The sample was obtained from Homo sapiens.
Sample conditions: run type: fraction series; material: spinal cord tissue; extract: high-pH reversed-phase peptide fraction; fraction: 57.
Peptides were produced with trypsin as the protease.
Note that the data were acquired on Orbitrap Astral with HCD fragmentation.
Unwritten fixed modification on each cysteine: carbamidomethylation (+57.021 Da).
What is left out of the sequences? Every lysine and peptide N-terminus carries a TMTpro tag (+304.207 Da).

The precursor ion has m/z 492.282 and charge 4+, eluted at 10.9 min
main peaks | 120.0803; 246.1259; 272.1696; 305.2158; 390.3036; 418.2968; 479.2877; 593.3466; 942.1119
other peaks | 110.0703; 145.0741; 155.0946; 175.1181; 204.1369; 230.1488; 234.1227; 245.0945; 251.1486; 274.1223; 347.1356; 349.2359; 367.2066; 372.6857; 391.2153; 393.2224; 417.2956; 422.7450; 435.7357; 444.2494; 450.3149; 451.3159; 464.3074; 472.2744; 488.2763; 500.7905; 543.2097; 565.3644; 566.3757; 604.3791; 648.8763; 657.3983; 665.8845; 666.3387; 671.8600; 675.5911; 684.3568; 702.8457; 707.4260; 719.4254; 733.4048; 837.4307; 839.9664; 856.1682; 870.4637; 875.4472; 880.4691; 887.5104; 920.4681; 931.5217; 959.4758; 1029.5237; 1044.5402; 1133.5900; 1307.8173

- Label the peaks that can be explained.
  b1 (418.2968), immonium F (120.0803), cleaved tag (305.2158), y5 (593.3466), y2 (272.1696), a1 (390.3036), y1 (175.1181), y6-NH3 (733.4048), b2 (565.3644), y8²⁺ (500.7905), y7²⁺ (444.2494), immonium H (110.0703), y7-NH3²⁺ (435.7357), y6-NH3²⁺ (367.2066), y3-H2O (391.2153), y7-NH3 (870.4637)

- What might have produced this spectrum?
  LFQCLLHR(cit)ALHPR
Certainty: very likely

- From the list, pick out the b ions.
  b1 and b2.